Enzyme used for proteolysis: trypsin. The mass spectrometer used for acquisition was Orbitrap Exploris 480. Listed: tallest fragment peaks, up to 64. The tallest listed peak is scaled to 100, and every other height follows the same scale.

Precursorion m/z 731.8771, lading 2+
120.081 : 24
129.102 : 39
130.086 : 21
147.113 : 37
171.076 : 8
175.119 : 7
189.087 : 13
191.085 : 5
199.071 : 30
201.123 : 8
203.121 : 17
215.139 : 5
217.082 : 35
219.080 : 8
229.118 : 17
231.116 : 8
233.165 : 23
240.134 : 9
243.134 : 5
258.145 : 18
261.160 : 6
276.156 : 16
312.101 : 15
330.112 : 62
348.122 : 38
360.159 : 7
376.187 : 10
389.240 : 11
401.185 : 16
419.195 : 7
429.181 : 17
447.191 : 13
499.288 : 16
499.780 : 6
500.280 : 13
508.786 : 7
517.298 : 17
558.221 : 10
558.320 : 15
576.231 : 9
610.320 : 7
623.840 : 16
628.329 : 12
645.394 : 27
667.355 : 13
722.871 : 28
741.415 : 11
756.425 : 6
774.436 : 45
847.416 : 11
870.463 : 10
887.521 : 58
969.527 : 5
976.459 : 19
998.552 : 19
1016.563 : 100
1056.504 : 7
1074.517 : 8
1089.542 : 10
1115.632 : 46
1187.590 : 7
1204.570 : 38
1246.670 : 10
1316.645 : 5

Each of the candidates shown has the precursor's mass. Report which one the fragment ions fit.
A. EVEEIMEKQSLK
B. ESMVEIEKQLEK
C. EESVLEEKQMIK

B
b and y ions with a match: 4 for A, 21 for B and 3 for C.

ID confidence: confident, 99%
Interpreted peaks: y8 (1016.563) | b3-H2O (330.112) | y7 (887.521) | y9 (1115.632) | y6 (774.436) | y1-H2O (129.102) | b3 (348.122) | y1 (147.113) | b2 (217.082) | b2-H2O (199.071) | precursor-H2O^2 (722.871) | y5 (645.394) | y1-NH3 (130.086) | y8-H2O (998.552) | y2-H2O (258.145) | b4-H2O (429.181) | y4 (517.298) | internal MV-CO (203.121) | internal VE (229.118) | y2 (276.156) | y4-H2O (499.288) | y10^2 (623.840) | y9^2 (558.320) | b4 (447.191) | a2 (189.087) | y11^2 (667.355) | y3 (389.240) | b5-H2O (558.221) | y10 (1246.670) | b5 (576.231) | internal MV (231.116) | internal VE-CO (201.123) | b9 (1074.517) | internal SM (219.080) | b9-H2O (1056.504) | y8^2 (508.786) | b10 (1187.590) | internal MVE (360.159) | a4 (419.195) | y6-H2O (756.425) | y8-H2O^2 (499.780) | internal EI-CO (215.139) | b11 (1316.645) | internal EI (243.134) | internal SM-CO (191.085)